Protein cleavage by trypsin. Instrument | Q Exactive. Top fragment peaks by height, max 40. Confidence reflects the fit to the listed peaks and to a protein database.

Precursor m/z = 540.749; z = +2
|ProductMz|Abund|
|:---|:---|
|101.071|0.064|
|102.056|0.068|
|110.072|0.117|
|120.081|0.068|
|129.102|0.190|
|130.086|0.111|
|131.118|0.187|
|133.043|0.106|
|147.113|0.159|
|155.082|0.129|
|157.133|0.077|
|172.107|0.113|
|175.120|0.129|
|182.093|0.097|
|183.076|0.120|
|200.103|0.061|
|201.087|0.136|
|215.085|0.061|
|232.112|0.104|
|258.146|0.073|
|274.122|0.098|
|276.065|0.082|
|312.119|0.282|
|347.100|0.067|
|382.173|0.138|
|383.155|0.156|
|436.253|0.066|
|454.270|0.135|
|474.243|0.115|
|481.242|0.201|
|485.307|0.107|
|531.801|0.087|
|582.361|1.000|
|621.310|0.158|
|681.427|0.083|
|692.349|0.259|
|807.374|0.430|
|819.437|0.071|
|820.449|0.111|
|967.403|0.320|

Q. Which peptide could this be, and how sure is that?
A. IC(+57.02)DAFNANR
How sure: 99%

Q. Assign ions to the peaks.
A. y7 807.374, y8 967.403, y6 692.349, y5 621.310, y1 175.120, y4 474.243, C(cam) immonium 133.043, b2 274.122, F immonium 120.081, internal C(+57.02)DA 347.100

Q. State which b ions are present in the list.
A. b2.

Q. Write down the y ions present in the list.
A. y1, y4, y5, y6, y7 and y8.

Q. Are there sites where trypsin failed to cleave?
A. The peptide contains none.

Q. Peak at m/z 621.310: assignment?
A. The annotation at m/z 621.310 is y5, which stands for the last 5 residues (FNANR), charge 1+.